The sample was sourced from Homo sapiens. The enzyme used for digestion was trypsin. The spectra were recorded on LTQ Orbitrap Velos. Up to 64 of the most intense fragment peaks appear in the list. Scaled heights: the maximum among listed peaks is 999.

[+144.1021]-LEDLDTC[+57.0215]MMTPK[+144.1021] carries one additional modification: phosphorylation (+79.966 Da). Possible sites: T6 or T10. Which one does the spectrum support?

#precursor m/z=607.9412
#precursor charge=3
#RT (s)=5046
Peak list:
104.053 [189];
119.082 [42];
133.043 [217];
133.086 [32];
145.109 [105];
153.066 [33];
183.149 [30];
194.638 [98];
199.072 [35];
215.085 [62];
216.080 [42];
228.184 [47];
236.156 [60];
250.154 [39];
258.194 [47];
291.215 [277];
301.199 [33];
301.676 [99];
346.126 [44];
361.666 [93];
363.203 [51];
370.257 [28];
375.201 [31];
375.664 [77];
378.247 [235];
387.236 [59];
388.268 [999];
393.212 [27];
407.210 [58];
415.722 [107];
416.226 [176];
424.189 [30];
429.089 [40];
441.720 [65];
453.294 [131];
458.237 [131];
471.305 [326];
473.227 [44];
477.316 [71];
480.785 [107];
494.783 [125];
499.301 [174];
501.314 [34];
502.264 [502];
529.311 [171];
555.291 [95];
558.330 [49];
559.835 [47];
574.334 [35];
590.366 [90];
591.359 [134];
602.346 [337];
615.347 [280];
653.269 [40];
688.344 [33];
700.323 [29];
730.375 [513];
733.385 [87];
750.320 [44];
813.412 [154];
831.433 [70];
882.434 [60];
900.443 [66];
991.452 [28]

It sits on T10: [+144.1021]-LEDLDTC[+57.0215]MMT[+79.9663]PK[+144.1021]. Looking at y4 at 700.323 and b7 at 991.452, the match is with T10, not with T6.

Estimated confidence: 0.99
Peak assignments:
m/z 104.053: M immonium
m/z 133.043: C(cam) immonium
m/z 145.109: whole tag
m/z 194.638: y2++
m/z 236.156: y3-H3PO4++
m/z 258.194: b1
m/z 291.215: y1
m/z 301.676: y4-H3PO4++
m/z 370.257: y2-H2O
m/z 387.236: b2
m/z 388.268: y2
m/z 471.305: y3-H3PO4
m/z 502.264: b3
m/z 602.346: y4-H3PO4
m/z 615.347: b4
m/z 700.323: y4
m/z 730.375: b5
m/z 733.385: y5-H3PO4
m/z 813.412: b6-H2O
m/z 991.452: b7